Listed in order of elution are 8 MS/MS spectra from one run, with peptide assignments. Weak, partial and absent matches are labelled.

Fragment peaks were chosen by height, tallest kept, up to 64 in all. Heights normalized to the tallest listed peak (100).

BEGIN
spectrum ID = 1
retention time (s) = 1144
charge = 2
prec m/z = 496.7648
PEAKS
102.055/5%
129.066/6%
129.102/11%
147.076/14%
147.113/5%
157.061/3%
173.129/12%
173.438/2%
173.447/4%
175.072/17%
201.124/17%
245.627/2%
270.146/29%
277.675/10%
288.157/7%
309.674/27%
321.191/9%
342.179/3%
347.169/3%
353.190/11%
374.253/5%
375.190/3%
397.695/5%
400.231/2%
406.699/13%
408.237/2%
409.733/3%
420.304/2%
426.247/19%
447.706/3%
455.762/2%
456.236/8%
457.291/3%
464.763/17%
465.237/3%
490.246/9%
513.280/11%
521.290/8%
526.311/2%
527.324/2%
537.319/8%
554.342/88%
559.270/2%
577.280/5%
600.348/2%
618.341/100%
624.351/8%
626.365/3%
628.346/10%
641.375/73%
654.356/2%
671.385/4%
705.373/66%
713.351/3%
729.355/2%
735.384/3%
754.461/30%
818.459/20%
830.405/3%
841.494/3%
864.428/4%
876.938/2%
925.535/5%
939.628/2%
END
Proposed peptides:
* SSLSPM[Oxidation]ARK - confident
Precursor error: +3.0 ppm
Explained intensity: 77%
Cleavages seen: 6 of 8
Assigned peaks: y(5) 618.341, y(5)-CH4SO 554.342, y(6)-CH4SO 641.375, y(6) 705.373, y(7)-CH4SO 754.461, b(3)-H2O 270.146, y(5)++ 309.674, y(7) 818.459, int. SL 201.124, b(2) 175.072, precursor-CH4SO++ 464.763, a(2) 147.076, int. SL-CO 173.129, y(6)++ 353.190, y(1)-H2O 129.102, y(5)-CH4SO++ 277.675, y(6)-CH4SO++ 321.191, y(4) 521.290, b(3) 288.157, y(3) 374.253, y(1) 147.113, b(4) 375.190, y(7)++ 409.733, y(4)-CH4SO 457.291, y(8)-CH4SO 841.494, b(2)-H2O 157.061

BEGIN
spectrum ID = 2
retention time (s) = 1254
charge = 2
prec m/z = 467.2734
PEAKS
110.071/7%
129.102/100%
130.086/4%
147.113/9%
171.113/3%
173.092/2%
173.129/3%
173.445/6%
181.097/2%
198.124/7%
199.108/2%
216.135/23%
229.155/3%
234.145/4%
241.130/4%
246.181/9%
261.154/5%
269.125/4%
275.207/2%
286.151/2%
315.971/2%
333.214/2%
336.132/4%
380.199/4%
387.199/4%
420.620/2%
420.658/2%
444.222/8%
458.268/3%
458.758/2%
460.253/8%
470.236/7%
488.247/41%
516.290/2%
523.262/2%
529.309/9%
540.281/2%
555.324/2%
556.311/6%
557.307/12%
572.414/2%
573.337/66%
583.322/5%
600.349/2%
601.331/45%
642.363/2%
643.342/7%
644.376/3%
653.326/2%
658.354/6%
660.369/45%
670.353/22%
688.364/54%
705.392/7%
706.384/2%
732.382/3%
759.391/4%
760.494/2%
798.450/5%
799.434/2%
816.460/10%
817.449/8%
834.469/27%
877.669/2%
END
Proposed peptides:
* RETTISKV - fairly confident
Precursor error: +3.4 ppm
Explained intensity: 52%
Cleavages seen: 6 of 7
Assigned peaks: a(5) 573.337, b(6) 688.364, b(5) 601.331, a(6) 660.369, b(4) 488.247, b(6)-H2O 670.353, b(7) 816.460, y(2) 246.181, a(4) 460.253, b(4)-H2O 470.236, b(7)-H2O 798.450, b(5)-H2O 583.322, b(2)-NH3 269.125, b(3) 387.199, precursor-H2O++ 458.268, y(2)-NH3 229.155, b(7)-NH3 799.434, precursor-NH3++ 458.758, y(3) 333.214, b(2) 286.151

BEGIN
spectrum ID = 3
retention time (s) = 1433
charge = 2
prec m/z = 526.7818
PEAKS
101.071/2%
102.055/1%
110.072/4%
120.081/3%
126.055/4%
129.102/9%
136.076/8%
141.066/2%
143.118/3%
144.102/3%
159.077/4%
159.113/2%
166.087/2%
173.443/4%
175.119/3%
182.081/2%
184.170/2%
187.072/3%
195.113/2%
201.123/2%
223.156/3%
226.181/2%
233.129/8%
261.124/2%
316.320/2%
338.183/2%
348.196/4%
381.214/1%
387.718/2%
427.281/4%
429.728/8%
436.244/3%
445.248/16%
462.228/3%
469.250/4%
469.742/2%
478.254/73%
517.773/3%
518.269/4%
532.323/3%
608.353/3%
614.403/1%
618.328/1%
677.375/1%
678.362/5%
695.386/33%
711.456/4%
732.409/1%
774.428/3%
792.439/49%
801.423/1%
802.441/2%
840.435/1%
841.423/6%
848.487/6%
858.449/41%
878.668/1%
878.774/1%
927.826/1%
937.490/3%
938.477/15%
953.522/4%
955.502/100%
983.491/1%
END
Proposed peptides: no peptide assigned

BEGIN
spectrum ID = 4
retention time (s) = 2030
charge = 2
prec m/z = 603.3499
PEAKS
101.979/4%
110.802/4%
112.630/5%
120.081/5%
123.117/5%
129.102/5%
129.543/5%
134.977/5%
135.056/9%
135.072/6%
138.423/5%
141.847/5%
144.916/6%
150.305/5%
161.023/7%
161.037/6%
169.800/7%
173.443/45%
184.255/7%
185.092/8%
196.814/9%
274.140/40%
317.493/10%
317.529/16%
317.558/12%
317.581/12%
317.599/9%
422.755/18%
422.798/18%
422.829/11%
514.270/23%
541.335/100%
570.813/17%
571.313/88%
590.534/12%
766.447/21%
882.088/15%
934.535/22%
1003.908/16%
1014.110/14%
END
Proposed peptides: unidentified

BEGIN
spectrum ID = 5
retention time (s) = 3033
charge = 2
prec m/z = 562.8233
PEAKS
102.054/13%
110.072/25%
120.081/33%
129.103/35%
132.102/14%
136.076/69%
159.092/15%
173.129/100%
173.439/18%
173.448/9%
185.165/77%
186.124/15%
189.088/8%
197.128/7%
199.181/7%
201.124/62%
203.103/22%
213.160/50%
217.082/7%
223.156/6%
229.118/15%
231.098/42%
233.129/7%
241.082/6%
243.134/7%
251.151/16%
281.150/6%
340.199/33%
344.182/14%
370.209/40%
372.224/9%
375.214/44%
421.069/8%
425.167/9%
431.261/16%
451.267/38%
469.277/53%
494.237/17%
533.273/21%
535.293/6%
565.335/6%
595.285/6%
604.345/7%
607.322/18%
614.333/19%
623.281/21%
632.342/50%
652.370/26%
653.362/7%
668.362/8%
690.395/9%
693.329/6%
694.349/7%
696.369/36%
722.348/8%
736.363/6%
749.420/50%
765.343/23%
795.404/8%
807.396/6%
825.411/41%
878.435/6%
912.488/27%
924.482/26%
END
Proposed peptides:
* IVYPSGKVYV - fairly confident
Precursor error: +3.8 ppm
Explained intensity: 36%
Cleavages seen: 5 of 9
Assigned peaks: a(2) 185.165, imm Y 136.076, int. PSGKV 469.277, b(2) 213.160, y(7) 749.420, int. PSGKVY 632.342, y(7)++ 375.214, int. PSGK 370.209, y(8) 912.488, y(6) 652.370, int. SGKV 372.224, y(2) 281.150, y(5) 565.335

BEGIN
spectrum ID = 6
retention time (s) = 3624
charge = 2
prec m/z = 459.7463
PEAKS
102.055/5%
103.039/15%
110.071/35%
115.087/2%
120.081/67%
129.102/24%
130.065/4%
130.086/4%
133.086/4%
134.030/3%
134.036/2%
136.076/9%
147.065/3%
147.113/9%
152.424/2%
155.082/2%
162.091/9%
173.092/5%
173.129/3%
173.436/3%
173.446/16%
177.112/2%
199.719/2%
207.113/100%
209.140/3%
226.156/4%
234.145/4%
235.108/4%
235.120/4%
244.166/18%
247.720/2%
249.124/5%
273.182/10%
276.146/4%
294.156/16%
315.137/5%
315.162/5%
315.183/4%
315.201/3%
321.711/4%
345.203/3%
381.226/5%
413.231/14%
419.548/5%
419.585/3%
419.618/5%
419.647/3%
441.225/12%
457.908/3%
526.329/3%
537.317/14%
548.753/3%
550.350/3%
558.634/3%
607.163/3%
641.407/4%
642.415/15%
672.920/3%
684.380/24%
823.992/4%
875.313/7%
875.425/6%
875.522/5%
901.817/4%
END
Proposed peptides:
* SFFGVHPK - fairly confident
Precursor error: +2.3 ppm
Explained intensity: 59%
Cleavages seen: 5 of 7
Assigned peaks: a(2) 207.113, imm F 120.081, imm H 110.071, y(1)-H2O 129.102, y(6) 684.380, y(2) 244.166, int. GVH 294.156, y(5) 537.317, int. FGVH 441.225, y(1) 147.113, y(3) 381.226, y(1)-NH3 130.086, int. HP 235.120, y(2)-H2O 226.156, b(2) 235.108

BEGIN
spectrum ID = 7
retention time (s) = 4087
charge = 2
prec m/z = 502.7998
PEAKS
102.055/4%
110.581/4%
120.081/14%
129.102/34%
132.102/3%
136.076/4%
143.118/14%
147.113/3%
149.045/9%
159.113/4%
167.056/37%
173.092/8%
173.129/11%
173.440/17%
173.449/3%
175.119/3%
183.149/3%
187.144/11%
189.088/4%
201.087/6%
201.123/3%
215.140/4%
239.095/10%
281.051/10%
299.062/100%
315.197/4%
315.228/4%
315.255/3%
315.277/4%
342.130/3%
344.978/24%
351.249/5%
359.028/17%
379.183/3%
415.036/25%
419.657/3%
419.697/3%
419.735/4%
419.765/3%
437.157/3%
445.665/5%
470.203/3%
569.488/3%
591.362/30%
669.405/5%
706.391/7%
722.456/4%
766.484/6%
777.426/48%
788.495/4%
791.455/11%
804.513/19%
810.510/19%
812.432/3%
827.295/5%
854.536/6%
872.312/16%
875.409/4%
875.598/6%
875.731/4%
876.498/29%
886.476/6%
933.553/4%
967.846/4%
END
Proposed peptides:
* KVADFGLVR - fairly confident
Precursor error: +3.6 ppm
Explained intensity: 19%
Cleavages seen: 5 of 8
Assigned peaks: y(7) 777.426, y(5) 591.362, y(8) 876.498, imm F 120.081, y(6) 706.391, y(1) 175.119

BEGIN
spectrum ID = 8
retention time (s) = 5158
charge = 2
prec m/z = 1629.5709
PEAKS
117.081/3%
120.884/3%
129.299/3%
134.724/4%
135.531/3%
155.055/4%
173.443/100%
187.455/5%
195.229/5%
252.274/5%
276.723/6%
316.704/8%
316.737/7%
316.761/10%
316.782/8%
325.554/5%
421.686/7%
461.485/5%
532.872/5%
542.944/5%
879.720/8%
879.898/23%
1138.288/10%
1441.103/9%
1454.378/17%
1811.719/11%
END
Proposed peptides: unidentified

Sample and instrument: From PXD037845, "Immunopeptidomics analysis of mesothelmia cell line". In terms of species, the sample is from Homo sapiens. Digestion: none; peptides measured without protease treatment. MS used: Orbitrap Fusion.